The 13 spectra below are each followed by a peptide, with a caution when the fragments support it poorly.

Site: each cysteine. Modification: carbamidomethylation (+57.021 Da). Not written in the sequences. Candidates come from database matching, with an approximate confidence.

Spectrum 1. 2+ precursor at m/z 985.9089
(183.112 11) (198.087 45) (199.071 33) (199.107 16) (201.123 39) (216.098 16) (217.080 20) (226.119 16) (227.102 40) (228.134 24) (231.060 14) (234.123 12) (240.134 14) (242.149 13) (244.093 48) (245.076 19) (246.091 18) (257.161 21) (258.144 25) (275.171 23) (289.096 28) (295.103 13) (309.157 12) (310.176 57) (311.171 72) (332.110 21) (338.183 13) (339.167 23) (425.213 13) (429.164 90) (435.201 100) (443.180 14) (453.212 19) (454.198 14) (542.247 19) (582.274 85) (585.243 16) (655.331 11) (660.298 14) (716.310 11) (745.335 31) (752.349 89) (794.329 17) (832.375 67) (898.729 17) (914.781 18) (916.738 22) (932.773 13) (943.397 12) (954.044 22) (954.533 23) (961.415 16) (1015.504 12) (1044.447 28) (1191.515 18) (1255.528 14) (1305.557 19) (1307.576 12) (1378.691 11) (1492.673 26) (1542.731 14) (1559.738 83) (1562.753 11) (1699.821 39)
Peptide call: EGGLNMNFM(ox)ESYFCQK (98%)
Monoisotopic mass: 1969.8009 Da | Share of listed intensity explained: 36% | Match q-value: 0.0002 | Protein's organism: Homo sapiens
Peak labels:
216.098	a3
228.134	internal GGL
244.093	b3
257.161	y2-18
258.144	y2-17
275.171	y2
339.167	b4-18
435.201	y3
453.212	b5-18
454.198	b5-17
582.274	y4
585.243	b6-17
716.310	b7
745.335	y5
832.375	y6
943.397	y7-18
961.415	y7
1044.447	y8-64
1191.515	y9-64
1255.528	y9
1305.557	y10-64

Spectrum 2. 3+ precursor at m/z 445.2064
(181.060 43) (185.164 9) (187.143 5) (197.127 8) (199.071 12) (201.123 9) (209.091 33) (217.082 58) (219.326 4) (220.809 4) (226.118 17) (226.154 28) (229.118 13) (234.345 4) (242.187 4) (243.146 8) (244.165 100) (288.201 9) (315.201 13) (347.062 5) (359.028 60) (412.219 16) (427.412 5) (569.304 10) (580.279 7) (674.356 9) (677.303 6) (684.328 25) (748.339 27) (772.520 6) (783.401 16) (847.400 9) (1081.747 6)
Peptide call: DENKVDGM(ox)NAPK (90%)
Monoisotopic mass: 1332.5980 Da | Share of listed intensity explained: 51% | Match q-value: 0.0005 | Protein's organism: Homo sapiens
Peak labels:
217.082	a2
226.154	y2-18
244.165	y2
315.201	y3
412.219	y4-17
569.304	y6-64
684.328	y7-64
748.339	y7
783.401	y8-64
847.400	y8

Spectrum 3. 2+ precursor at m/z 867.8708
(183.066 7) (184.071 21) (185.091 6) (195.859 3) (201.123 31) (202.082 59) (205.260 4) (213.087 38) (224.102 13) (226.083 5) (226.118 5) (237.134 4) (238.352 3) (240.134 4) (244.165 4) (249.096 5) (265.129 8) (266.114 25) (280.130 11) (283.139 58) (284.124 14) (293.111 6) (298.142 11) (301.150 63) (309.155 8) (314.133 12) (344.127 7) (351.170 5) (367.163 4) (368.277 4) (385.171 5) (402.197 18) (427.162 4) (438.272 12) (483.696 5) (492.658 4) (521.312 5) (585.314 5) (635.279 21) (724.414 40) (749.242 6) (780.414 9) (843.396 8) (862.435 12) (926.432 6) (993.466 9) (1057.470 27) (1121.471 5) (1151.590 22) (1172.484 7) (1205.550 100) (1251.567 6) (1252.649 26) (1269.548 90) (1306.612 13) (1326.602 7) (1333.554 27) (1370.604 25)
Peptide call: NSVTPDMM(ox)EEM(ox)YKK (50%); alternatively NSVTPDM(ox)MEEM(ox)YKK (50%)
Same sequence; the site is what is uncertain.
Protein's organism: Homo sapiens
Peak labels (first sequence):
184.071	b2-18
202.082	b2
283.139	b3-18
284.124	b3-17
301.150	b3
314.133	internal TPD
344.127	internal PDM
385.171	b4-17
402.197	b4
438.272	y3
521.312	y4-64
585.314	y4
843.396	y6
926.432	y7-64
1057.470	y8-64
1121.471	y8
1269.548	y10-64
1333.554	y10
1370.604	y11-64

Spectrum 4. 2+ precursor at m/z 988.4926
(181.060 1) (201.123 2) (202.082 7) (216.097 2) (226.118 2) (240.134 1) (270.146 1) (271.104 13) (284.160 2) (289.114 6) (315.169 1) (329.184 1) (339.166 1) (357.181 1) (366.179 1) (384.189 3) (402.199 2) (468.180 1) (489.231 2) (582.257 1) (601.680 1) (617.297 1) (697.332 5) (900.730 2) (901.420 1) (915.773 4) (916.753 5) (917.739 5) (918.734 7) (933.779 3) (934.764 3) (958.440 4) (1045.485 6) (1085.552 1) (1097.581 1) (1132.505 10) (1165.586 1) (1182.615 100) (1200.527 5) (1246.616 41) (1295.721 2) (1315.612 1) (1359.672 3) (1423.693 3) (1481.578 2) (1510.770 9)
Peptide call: SNSISQIPSLEEM(ox)QQLR (90%)
Monoisotopic mass: 1974.9681 Da | Share of listed intensity explained: 65% | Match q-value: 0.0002 | Protein's organism: Homo sapiens
Peak labels:
202.082	b2
271.104	b3-18
289.114	b3
315.169	internal NSI
329.184	internal ISQ
384.189	b4-18
402.199	b4
489.231	b5
617.297	b6
1045.485	y8-17
1182.615	y10-64
1246.616	y10

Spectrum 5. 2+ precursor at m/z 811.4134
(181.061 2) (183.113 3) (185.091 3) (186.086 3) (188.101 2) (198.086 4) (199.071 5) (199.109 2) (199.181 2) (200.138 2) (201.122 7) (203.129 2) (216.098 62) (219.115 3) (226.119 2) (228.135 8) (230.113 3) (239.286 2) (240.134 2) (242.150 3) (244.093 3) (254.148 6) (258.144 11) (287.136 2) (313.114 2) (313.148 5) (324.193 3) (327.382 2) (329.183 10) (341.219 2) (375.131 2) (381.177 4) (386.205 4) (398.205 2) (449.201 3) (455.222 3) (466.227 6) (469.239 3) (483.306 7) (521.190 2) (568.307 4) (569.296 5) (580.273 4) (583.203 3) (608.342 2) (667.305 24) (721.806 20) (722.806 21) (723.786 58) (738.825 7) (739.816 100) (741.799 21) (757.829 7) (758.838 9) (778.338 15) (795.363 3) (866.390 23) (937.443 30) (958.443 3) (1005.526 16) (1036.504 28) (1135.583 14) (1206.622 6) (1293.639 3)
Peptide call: AGSLASVERYCPRR (90%)
Monoisotopic mass: 1620.8155 Da | Share of listed intensity explained: 23% | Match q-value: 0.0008 | Protein's organism: Homo sapiens
Peak labels:
188.101	a3
198.086	b3-18
216.098	b3
240.134	internal GSL-18
258.144	internal GSL
329.183	b4
469.239	b6-18
568.307	b7-18
1036.504	y7
1135.583	y8
1293.639	y10

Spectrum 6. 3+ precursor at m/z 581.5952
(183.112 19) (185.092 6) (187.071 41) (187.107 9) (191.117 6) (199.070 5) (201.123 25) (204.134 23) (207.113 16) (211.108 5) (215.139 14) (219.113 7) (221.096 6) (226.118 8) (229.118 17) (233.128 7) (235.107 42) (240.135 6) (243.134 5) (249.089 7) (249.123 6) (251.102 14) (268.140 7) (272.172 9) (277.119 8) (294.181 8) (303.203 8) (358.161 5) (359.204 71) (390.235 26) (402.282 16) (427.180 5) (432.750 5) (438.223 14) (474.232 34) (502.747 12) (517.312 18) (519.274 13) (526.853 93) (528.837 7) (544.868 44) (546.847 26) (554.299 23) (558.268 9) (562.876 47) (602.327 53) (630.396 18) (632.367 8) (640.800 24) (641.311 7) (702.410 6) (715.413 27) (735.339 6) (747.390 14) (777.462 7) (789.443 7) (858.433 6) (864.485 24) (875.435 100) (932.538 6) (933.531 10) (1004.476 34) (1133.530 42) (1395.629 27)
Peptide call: M(ox)TVDFEECLKDSPR (99%)
Monoisotopic mass: 1741.7651 Da | Share of listed intensity explained: 39% | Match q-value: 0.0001 | Protein's organism: Homo sapiens
Peak labels:
185.092	b2-64
221.096	a2
249.089	b2
272.172	y2
359.204	y3
438.223	y7^2
474.232	y4
502.747	y8^2
558.268	y9-18^2
602.327	y5
640.800	y10^2
715.413	y6
875.435	y7
1004.476	y8
1133.530	y9
1395.629	y11

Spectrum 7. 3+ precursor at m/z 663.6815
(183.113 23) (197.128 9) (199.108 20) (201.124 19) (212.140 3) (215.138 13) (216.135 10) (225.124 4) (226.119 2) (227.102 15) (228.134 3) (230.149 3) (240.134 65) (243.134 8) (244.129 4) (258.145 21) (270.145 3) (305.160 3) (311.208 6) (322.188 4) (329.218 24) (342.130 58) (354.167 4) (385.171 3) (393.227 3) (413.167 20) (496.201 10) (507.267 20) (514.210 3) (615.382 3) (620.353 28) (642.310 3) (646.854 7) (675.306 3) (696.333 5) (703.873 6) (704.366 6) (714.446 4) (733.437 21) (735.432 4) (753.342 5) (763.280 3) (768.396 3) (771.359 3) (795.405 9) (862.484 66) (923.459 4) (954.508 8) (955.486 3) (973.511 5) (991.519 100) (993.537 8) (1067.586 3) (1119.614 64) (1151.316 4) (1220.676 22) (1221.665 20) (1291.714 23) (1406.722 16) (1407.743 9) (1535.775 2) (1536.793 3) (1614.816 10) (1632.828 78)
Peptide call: LSGVPEDATKEEILNAFR (99%)
Monoisotopic mass: 1988.0215 Da | Share of listed intensity explained: 81% | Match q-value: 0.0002 | Protein's organism: Homo sapiens
Peak labels:
183.113	b2-18
197.128	internal VP
199.108	internal PE-28
201.124	b2
215.138	internal EI-28
225.124	internal EI-18
226.119	internal SGV-18
227.102	internal PE
228.134	internal LN
230.149	a3
240.134	b3-18
243.134	internal EI
244.129	internal SGV
258.145	b3
305.160	y2-17
322.188	y2
342.130	internal PED
393.227	y3
413.167	internal PEDA
507.267	y4
620.353	y5
642.310	internal PEDATK
703.873	y12^2
733.437	y6
768.396	y13^2
862.484	y7
973.511	y8-18
991.519	y8
1119.614	y9
1220.676	y10
1291.714	y11
1406.722	y12
1535.775	y13
1614.816	y14-18
1632.828	y14

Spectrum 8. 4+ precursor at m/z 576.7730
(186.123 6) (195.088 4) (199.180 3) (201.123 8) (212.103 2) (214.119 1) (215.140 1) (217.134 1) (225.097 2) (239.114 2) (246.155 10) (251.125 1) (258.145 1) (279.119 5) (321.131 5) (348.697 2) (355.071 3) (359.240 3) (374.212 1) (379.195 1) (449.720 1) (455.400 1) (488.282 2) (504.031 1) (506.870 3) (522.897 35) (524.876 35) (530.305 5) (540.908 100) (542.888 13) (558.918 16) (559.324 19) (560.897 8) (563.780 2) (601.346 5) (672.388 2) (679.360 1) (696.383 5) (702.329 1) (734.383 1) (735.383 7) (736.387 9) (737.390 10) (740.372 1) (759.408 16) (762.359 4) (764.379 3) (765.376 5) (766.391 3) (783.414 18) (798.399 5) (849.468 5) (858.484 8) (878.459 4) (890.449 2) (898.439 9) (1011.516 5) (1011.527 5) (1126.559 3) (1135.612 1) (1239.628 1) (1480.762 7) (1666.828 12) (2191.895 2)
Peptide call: TGPM(ox)GHTYGFIDLDSHAEALR (90%)
Monoisotopic mass: 2303.0641 Da | Share of listed intensity explained: 16% | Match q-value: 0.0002 | Protein's organism: Homo sapiens
Peak labels:
348.697	y6^2
359.240	y3
449.720	y8^2
488.282	y4
559.324	y5
563.780	y10^2
679.360	y6-17
696.383	y6
766.391	y7-17
783.414	y7
898.439	y8
1011.527	y9
1126.559	y10
1239.628	y11

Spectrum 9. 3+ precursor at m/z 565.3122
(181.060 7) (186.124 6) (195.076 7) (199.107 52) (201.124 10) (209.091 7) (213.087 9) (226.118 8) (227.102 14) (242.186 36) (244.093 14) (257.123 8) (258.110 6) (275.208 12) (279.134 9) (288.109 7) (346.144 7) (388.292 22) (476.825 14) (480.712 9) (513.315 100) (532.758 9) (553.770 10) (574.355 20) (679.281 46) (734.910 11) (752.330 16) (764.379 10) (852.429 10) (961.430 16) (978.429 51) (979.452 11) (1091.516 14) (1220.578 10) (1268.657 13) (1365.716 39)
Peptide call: SLKPESGGNHIADLKK (90%)
Monoisotopic mass: 1692.9159 Da | Share of listed intensity explained: 20% | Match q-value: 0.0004 | Protein's organism: Homo sapiens
Peak labels:
201.124	b2
275.208	y2
388.292	y3
574.355	y5
852.429	b9-18
1268.657	y12
1365.716	y13

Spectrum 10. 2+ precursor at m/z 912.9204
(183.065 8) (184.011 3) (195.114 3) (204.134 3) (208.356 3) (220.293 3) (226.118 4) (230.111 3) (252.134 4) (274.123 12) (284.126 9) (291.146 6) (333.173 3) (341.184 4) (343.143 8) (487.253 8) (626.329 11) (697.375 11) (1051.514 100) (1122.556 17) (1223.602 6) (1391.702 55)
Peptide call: LCCPATAPQEAPAPEGR (90%)
Monoisotopic mass: 1823.8295 Da | Share of listed intensity explained: 81% | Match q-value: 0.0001 | Protein's organism: Homo sapiens
Peak labels:
226.118	internal PQ
274.123	b2
284.126	internal PEG
341.184	internal PATA
626.329	y6
697.375	y7
1051.514	y10
1122.556	y11
1223.602	y12
1391.702	y14

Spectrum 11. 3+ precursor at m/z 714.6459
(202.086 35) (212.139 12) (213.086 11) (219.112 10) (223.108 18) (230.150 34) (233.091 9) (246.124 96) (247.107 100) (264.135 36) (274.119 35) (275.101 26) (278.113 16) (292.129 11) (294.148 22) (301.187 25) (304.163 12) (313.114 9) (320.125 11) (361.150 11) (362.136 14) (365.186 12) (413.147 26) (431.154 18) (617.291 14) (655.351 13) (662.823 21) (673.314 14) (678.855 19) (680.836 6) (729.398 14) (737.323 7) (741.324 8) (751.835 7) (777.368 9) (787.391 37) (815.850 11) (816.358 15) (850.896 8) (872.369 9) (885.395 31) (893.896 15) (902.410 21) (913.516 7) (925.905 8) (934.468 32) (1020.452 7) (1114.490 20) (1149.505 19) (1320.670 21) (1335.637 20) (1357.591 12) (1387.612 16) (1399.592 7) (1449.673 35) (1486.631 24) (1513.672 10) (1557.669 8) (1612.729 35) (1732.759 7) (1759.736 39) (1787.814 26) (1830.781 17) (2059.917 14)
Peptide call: QYSSYNFFRPDNEEAM(ox)K (90%)
Monoisotopic mass: 2140.9160 Da | Share of listed intensity explained: 37% | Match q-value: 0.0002 | Protein's organism: Homo sapiens
Peak labels:
230.150	y2-64
264.135	a2
274.119	b2-18
275.101	b2-17
292.129	b2
294.148	y2
301.187	y3-64
361.150	b3-18
362.136	b3-17
365.186	y3
673.314	y6-64
815.850	b13-18^2
816.358	b13-18^2 iso1
885.395	y8-64
925.905	y15^2
1335.637	y11-64
1387.612	b11-18
1449.673	y12-64
1513.672	y12
1612.729	y13-64
1759.736	b14-18
1830.781	b15-18

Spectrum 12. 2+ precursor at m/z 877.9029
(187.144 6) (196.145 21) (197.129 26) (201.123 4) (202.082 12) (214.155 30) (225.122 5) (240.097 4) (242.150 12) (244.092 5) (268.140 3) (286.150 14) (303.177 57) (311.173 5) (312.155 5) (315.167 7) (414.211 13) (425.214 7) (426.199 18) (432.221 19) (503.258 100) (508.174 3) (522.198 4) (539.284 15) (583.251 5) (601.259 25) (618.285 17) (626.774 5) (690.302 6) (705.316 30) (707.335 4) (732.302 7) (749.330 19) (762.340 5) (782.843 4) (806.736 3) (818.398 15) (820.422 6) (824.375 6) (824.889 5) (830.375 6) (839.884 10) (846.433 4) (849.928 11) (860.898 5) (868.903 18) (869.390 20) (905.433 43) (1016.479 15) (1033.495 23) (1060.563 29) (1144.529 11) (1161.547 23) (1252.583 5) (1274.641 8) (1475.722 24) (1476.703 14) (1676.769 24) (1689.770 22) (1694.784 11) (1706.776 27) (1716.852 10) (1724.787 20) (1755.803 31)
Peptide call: MIEKM(ox)QGSRMDEQR (40%); alternatively M(ox)IEKMQGSRMDEQR (15%); alternatively MIEKMQGSRM(ox)DEQR (10%); alternatively another sequence or form (35%)
Same sequence; the site is what is uncertain.
Peak labels (first sequence):
286.150	y2-17
303.177	y2
414.211	y3-18
432.221	y3
868.903	precursor-18^2
869.390	precursor-17^2

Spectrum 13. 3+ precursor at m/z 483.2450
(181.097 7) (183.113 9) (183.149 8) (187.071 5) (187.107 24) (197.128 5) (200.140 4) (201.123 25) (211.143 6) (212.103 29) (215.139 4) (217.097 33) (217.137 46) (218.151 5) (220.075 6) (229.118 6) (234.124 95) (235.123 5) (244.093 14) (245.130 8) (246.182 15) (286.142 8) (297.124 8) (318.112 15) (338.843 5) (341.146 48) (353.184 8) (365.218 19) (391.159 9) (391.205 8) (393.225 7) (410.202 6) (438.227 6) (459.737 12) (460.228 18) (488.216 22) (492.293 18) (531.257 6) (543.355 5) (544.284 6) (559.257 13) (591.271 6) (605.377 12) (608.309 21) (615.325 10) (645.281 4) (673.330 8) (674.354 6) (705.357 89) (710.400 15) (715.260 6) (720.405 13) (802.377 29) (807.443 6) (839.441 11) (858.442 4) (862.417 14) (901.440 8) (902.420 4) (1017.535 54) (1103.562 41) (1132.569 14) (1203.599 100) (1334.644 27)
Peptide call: LMADVVEEETRR (99%)
Monoisotopic mass: 1446.7137 Da | Share of listed intensity explained: 31% | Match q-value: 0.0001 | Protein's organism: Homo sapiens
Peak labels:
217.137	a2
245.130	b2
286.142	internal ADV
318.112	internal MAD
410.202	y6^2
459.737	y7^2
544.284	y4-17
673.330	y5-17
802.377	y6-17
901.440	y7-17
1017.535	y8
1132.569	y9
1203.599	y10
1334.644	y11

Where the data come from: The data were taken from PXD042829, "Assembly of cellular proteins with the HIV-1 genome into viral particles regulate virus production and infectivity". The biological material was derived from Homo sapiens. Proteins were proteolysed with trypsin. Acquisition instrument: Q Exactive. Processing: isotope clusters collapsed and converted to charge 1; other peaks left as measured.